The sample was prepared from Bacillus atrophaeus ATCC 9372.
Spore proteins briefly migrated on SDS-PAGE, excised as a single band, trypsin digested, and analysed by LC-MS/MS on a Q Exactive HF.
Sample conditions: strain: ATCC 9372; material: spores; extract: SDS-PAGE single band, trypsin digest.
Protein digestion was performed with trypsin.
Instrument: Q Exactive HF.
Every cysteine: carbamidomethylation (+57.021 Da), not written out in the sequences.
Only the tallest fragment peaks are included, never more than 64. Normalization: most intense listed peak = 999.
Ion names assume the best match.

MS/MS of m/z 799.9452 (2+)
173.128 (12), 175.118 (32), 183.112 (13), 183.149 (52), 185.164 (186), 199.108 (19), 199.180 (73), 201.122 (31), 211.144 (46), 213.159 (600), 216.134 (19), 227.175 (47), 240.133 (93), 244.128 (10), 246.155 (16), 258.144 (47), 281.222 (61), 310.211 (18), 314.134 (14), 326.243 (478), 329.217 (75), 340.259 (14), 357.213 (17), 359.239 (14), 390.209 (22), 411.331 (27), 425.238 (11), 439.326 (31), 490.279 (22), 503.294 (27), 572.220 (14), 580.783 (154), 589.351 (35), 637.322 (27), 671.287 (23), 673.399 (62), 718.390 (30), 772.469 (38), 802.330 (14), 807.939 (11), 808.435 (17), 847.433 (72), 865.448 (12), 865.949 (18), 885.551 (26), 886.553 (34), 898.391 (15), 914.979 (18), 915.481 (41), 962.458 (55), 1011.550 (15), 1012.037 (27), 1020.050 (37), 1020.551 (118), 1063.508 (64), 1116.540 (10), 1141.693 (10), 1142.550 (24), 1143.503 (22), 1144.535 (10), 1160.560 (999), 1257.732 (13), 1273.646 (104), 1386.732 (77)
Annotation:
ion	m/z
y1	175.12
internal IP-CO	183.15
a2	185.16
internal PT	199.11
internal II-CO	199.18
internal IP	211.14
b2	213.16
internal II	227.18
y2	246.16
internal PTD	314.13
b3	326.24
internal III	340.26
y3	359.24
a4	411.33
b4	439.33
y4	490.28
internal PTDEE	572.22
y10^2+	580.78
y5	589.35
y11^2+	637.32
internal PTDEEV	671.29
y6	718.39
y7	847.43
y8	962.46
y9	1063.51
y10-H2O	1142.55
y10	1160.56
y11	1273.65
y12	1386.73
Candidates:
  VIIIPTDEEVMIAR, very strong
Theoretical neutral mass: 1597.8749 Da
Error: +0.6 ppm
Intensity explained: 77%
Protein's organism: Bacillus atrophaeus
Residues whose order the peaks leave open: V1-I2
Further peaks fit a co-eluting peptide: ISGVPIVDNNEDQKLVGIITNR, 3+, precursor 798.77. Ions: b2 201.12, b3 258.14, b4 357.21, y3 390.21, y4 503.29, y6 673.40, y7 772.47, y8 885.55